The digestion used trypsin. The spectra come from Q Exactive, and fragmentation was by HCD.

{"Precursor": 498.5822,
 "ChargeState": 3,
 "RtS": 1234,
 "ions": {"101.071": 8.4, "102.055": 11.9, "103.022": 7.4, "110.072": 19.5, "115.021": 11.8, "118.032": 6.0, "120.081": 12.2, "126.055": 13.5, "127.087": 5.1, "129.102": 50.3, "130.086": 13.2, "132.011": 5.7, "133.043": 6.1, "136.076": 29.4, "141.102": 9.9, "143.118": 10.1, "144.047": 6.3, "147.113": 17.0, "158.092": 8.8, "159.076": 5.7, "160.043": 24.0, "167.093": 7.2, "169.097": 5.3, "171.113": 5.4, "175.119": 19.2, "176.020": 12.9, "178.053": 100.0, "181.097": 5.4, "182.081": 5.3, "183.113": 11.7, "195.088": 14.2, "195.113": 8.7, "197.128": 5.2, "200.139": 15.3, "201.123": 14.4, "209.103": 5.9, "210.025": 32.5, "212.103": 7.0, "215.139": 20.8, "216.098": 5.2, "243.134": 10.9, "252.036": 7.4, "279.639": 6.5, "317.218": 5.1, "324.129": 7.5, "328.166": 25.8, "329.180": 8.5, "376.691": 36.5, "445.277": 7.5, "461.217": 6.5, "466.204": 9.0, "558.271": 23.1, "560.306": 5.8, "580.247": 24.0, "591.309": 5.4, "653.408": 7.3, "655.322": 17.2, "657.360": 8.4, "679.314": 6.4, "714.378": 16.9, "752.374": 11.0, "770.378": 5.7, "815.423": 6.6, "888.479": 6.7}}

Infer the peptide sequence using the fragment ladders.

Converting the precursor at m/z 498.5822 (3+) to neutral mass gives 1492.725 Da.

y ladder (C-terminus first), start = water + proton (19.018):
y1 147.113: +128.095 = K
y3 317.218: +170.105 = perhaps A + V, or G + L/I (order unknown)
y 445.277: +128.059 = perhaps Q, or A + G (order unknown)
y 560.306: +115.029 = D
y 657.360: +97.054 = P
y 714.378: +57.018 = G
y 815.423: +101.045 = T
The last y ion falls 678.31 short of MH+, which corresponds to a gap that this step does not resolve

b-ion ladder, read starting at the N-terminus, from a single proton (1.007):
b2 195.088: +194.081 = perhaps G + H (order unknown)
b3 324.129: +129.041 = E
b5 466.204: +142.075 = possibly A + A
b6 580.247: +114.043 = N
b7 679.314: +99.067 = V

These singly charged ions give only part of the sequence: (194.081 Da)E(142.075 Da)NVTGPD(128.059 Da)(170.105 Da)K.

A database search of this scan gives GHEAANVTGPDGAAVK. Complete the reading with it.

194.081 = GH (calculated 194.080)
142.075 = AA (calculated 142.074)
128.059 = GA (calculated 128.059)
170.105 = AV (calculated 170.106)
The whole peptide comes to 1492.727 Da, against 1492.725 measured.

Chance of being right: 99%
Peak identities:
102.06 Imm-E
110.07 Imm-H
129.10 y1-H2O
130.09 y1-NH3
147.11 y1
167.09 a2
195.09 b2
317.22 y3
324.13 b3
329.18 y7^2
445.28 y5
466.20 b5
560.31 y6
580.25 b6
657.36 y7
679.31 b7
714.38 y8
815.42 y9